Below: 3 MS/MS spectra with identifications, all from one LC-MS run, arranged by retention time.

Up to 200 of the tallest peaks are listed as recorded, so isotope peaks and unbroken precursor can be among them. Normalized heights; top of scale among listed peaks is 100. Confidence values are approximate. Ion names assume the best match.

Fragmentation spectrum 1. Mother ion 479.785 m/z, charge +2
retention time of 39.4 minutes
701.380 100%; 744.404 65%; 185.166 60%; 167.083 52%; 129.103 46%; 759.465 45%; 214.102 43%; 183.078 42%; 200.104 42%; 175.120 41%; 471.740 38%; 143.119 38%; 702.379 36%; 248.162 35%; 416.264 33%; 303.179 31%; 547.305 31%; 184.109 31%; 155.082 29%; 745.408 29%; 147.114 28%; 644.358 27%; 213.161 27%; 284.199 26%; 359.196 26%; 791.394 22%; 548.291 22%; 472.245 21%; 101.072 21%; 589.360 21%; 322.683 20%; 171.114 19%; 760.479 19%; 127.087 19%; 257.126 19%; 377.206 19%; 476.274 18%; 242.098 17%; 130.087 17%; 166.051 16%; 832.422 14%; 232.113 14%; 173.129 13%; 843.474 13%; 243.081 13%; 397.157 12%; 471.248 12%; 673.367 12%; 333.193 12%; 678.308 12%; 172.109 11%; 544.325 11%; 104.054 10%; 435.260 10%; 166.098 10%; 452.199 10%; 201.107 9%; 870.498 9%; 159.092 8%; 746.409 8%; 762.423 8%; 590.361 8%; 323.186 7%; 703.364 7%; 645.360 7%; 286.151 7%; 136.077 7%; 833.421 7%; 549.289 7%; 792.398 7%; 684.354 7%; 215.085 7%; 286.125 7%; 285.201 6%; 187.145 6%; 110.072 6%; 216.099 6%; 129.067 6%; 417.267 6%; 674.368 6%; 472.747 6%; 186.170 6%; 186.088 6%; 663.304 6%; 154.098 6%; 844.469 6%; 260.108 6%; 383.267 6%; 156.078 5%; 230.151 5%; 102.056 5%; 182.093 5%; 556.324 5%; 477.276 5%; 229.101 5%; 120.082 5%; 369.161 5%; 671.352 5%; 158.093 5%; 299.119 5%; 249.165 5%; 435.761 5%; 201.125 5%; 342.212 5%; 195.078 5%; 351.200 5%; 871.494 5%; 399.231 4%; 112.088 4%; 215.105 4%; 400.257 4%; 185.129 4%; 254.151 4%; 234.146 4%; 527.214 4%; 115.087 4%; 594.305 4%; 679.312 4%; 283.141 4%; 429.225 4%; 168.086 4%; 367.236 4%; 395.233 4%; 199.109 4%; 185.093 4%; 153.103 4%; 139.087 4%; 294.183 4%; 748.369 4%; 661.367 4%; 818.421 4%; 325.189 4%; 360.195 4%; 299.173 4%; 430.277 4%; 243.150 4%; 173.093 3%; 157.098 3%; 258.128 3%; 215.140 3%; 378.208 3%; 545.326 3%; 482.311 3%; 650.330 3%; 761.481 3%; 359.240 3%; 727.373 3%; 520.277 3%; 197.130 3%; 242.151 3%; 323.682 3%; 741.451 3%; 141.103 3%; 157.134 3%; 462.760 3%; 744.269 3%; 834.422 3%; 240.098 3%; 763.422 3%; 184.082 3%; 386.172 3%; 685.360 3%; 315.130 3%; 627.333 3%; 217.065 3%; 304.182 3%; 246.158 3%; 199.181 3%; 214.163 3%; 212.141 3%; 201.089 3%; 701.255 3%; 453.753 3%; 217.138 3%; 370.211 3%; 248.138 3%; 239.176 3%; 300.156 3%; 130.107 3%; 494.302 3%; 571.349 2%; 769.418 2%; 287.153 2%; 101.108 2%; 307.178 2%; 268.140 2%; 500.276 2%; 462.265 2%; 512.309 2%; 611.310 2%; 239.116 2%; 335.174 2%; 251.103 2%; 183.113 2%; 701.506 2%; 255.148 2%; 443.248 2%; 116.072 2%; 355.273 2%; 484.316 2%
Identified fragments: 147.114 [y1 +K], 248.162 [y2 +T], 377.206 [y3 +E], 476.274 [y4 +V], 589.360 [y5 +L], 759.465 [y7 +GI], 200.104 [b2 +AQ], 257.126 [b3 +G], 370.211 [b4 +I], 129.103 [y1-H2O], 130.087 [y1-NH3], 230.151 [y2-H2O], 359.196 [y3-H2O], 571.349 [y5-H2O], 741.451 [y7-H2O], 870.498 [y8-NH3], 435.260 [y8-H2O^2+], 182.093 [b2-H2O], 183.078 [b2-NH3], 239.116 [b3-H2O], 240.098 [b3-NH3], 172.109 [a2], 284.199 [int. GIL], 299.173 [int. QGI], 383.267 [int. GILV], 101.072 [Imm-Q], 101.108 [Imm-K], 102.056 [Imm-E], 130.107 [y1-H2O isotope], 184.082 [b2-NH3 isotope], 201.107 [b2 isotope], 249.165 [y2 isotope], 258.128 [b3 isotope], 285.201 [int. GIL isotope], 378.208 [y3 isotope], 435.761 [y8-H2O^2+ isotope], 477.276 [y4 isotope], 590.361 [y5 isotope], 871.494 [y8-NH3 isotope]
Proposed peptides: {"AQGILVETK": "high, 99%"}
PTMs: none; Theoretical neutral mass: 957.5495 Da; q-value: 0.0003; From protein: Altered inheritance of mitochondria protein 9, mitochondrial (AIM9, Q5A922)
Probable second peptide in the scan: QMGPMIQR (2+), giving 175.120 [y1], 260.108 [b2], 303.179 [y2], 416.264 [y3], 547.305 [y4], 644.358 [y5], 701.380 [y6], 832.422 [y7]

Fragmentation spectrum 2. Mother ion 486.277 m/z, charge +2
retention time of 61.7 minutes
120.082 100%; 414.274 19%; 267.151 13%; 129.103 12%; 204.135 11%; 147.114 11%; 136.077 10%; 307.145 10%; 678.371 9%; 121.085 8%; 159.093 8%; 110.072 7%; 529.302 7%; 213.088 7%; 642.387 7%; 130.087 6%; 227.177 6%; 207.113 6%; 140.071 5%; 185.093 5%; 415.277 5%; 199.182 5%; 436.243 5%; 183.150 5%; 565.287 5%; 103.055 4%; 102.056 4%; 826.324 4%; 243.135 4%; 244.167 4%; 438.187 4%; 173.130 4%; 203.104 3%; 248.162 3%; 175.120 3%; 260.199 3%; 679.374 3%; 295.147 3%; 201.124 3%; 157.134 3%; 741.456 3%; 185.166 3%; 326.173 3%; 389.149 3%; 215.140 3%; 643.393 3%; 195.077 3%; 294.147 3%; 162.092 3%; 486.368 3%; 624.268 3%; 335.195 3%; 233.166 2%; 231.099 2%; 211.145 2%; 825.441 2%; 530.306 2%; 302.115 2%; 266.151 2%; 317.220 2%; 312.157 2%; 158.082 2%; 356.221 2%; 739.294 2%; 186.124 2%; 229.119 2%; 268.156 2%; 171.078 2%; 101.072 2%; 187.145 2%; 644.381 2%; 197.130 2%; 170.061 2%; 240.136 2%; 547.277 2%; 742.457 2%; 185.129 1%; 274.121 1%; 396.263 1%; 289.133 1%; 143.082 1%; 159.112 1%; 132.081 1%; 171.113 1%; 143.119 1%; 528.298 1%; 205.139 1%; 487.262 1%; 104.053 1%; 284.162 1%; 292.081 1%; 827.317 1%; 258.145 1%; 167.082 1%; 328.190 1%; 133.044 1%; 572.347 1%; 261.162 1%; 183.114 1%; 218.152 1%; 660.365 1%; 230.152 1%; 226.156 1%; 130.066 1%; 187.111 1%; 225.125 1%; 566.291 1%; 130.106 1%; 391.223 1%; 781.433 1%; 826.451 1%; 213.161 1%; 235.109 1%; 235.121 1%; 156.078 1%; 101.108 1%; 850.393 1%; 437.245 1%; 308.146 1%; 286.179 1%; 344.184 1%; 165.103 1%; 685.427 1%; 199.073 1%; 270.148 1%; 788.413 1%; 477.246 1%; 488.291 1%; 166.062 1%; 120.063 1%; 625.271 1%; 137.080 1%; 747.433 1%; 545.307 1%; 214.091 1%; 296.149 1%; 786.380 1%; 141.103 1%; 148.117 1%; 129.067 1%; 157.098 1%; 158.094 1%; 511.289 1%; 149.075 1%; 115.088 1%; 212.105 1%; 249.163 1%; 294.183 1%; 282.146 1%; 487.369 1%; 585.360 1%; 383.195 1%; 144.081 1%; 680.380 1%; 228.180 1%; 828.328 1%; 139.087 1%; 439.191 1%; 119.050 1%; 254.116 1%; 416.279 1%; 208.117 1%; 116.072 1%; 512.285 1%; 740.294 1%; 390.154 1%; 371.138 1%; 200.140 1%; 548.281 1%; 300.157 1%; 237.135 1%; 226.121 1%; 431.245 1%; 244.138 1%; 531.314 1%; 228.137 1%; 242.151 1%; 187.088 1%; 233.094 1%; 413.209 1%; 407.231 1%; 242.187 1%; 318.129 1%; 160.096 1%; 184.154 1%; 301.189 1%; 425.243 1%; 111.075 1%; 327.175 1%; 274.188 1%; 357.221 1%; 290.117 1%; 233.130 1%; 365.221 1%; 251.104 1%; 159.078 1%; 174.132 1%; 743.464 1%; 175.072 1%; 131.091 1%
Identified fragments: 147.114 [y1 +K], 204.135 [y2 +G], 317.220 [y3 +I], 414.274 [y4 +P], 529.302 [y5 +D], 642.387 [y6 +L], 741.456 [y7 +V], 231.099 [b2 +ET], 825.441 [b8], 129.103 [y1-H2O], 130.087 [y1-NH3], 186.124 [y2-H2O], 187.111 [y2-NH3], 396.263 [y4-H2O], 511.289 [y5-H2O], 213.088 [b2-H2O], 312.157 [b3-H2O], 425.243 [b4-H2O], 102.056 [a1], 203.104 [a2], 326.173 [int. LDP], 328.190 [int. VLD], 383.195 [int. DPIG], 101.108 [Imm-K], 130.106 [y1-H2O isotope], 131.091 [y1-NH3 isotope], 148.117 [y1 isotope], 205.139 [y2 isotope], 214.091 [b2-H2O isotope], 327.175 [int. LDP isotope], 415.277 [y4 isotope], 416.279 [y4 2nd isotope], 530.306 [y5 isotope], 531.314 [y5 2nd isotope], 643.393 [y6 isotope], 742.457 [y7 isotope], 743.464 [y7 2nd isotope], 826.451 [b8 isotope]
Proposed peptides: {"ETVLDPIGK": "high, 99%"}
PTMs: none; Theoretical neutral mass: 970.5335 Da; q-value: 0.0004; From protein: Regulator of cytoskeleton and endocytosis RVS161 (RVS161, Q5AFE4)
Probable second peptide in the scan: FFIETSTK (2+), giving 248.162 [y2], 295.147 [b2], 335.195 [y3], 436.243 [y4], 565.287 [y5], 678.371 [y6]

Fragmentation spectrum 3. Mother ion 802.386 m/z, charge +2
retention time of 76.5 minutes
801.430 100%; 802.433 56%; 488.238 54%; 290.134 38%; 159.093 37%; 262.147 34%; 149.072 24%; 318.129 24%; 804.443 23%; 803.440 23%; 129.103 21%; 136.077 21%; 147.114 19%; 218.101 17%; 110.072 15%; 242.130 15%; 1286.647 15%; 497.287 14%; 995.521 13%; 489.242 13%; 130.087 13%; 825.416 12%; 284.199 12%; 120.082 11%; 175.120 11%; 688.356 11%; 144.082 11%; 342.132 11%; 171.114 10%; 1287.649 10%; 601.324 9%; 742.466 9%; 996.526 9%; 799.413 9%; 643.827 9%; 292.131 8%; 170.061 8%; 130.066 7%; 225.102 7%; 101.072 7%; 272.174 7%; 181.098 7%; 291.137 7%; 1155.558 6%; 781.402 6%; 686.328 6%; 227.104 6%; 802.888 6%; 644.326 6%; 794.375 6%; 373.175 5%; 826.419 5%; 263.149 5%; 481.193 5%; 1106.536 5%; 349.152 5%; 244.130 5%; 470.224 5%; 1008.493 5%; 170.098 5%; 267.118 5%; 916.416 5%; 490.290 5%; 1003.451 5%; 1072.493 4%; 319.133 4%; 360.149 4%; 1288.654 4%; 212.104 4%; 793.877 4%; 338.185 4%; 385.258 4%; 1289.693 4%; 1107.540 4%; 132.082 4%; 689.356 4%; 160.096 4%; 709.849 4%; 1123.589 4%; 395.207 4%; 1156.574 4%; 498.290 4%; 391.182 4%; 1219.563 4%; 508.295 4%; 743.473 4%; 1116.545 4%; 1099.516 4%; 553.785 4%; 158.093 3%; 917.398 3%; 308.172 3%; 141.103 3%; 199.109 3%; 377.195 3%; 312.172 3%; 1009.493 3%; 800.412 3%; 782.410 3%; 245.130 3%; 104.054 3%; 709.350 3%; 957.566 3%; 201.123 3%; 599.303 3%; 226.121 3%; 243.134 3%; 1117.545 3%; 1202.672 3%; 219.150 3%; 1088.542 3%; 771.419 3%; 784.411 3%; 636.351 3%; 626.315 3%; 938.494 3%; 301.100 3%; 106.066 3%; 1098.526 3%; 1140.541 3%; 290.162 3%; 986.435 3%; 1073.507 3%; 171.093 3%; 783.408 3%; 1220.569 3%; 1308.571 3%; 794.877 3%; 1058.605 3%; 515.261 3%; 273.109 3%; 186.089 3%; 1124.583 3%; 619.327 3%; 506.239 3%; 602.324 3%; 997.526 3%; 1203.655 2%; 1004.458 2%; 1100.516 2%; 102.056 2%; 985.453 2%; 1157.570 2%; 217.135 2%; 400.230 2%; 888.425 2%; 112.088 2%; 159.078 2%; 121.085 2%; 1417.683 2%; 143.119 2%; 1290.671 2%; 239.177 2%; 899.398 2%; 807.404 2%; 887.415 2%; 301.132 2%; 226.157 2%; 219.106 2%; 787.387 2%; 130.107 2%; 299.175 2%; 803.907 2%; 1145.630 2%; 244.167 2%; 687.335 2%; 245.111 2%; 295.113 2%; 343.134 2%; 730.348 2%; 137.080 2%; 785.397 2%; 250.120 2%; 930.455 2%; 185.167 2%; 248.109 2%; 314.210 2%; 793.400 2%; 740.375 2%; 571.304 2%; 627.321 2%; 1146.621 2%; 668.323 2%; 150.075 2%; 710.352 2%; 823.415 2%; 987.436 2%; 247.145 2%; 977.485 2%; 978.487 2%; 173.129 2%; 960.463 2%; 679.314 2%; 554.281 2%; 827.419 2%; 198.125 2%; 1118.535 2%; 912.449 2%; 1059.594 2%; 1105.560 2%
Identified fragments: 147.114 [y1 +K], 391.182 [y3 +ED], 488.238 [y4 +P], 601.324 [y5 +L], 688.356 [y6 +S], 825.416 [y7 +H], 938.494 [y8 +L], 995.521 [y9 +G], 1123.589 [y10 +Q], 1286.647 [y11 +Y], 643.827 [y11^2+], 1417.683 [y12 +M], 709.350 [y12^2+], 318.129 [b2 +WM], 481.193 [b3 +Y], 916.416 [b7], 1003.451 [b8 +S], 1116.545 [b9 +L], 129.103 [y1-H2O], 130.087 [y1-NH3], 244.130 [y2-H2O], 373.175 [y3-H2O], 470.224 [y4-H2O], 807.404 [y7-H2O], 553.785 [y10-NH3^2+], 899.398 [b7-NH3], 1098.526 [b9-H2O], 1099.516 [b9-NH3], 290.134 [a2], 888.425 [a7], 1088.542 [a9], 793.877 [parent-NH3^2+], 143.119 [int. GL-CO], 158.093 [int. QG-CO], 171.114 [int. GL], 173.129 [int. SL-CO], 186.089 [int. QG], 199.109 [int. PE-CO], 201.123 [int. SL], 225.102 [int. HS], 227.104 [int. PE], 267.118 [int. MY-CO], 292.131 [int. YQ], 295.113 [int. MY], 299.175 [int. QGL], 308.172 [int. GLH], 338.185 [int. LHS], 342.132 [int. PED], 349.152 [int. YQG], 395.207 [int. GLHS], 101.072 [Imm-Q], 102.056 [Imm-E], 104.054 [Imm-M], 110.072 [Imm-H], 136.077 [Imm-Y], 159.093 [Imm-W], 130.107 [y1-H2O isotope], 137.080 [Imm-Y isotope], 160.096 [Imm-W isotope], 291.137 [a2 isotope], 319.133 [b2 isotope], 343.134 [int. PED isotope], 489.242 [y4 isotope], 554.281 [y10-NH3^2+ isotope], 602.324 [y5 isotope], 644.326 [y11^2+ isotope], 689.356 [y6 isotope], 709.849 [y12^2+ isotope], 710.352 [y12^2+ 2nd isotope], 794.375 [parent-NH3^2+ isotope], 794.877 [parent-NH3^2+ 2nd isotope], 826.419 [y7 isotope], 827.419 [y7 2nd isotope], 996.526 [y9 isotope], 997.526 [y9 2nd isotope], 1004.458 [b8 isotope], 1100.516 [b9-NH3 isotope], 1117.545 [b9 isotope], 1124.583 [y10 isotope], 1287.649 [y11 isotope], 1288.654 [y11 2nd isotope]
Proposed peptides: {"WMYQGLHSLPEDK": "high, 99%"}
PTMs: none; Theoretical neutral mass: 1602.7501 Da; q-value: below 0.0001; From protein: Nucleoporin (CAALFM_CR00230WA, A0A1D8PRM4)

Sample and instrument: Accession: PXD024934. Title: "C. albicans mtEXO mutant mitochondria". Sample from Candida albicans. Recorded for this sample: material: isolated mitochondria; extract: FASP trypsin digest. The peptides result from digestion with trypsin. The peptide ions were fragmented by HCD; the mass spectrometer was LTQ Orbitrap Elite.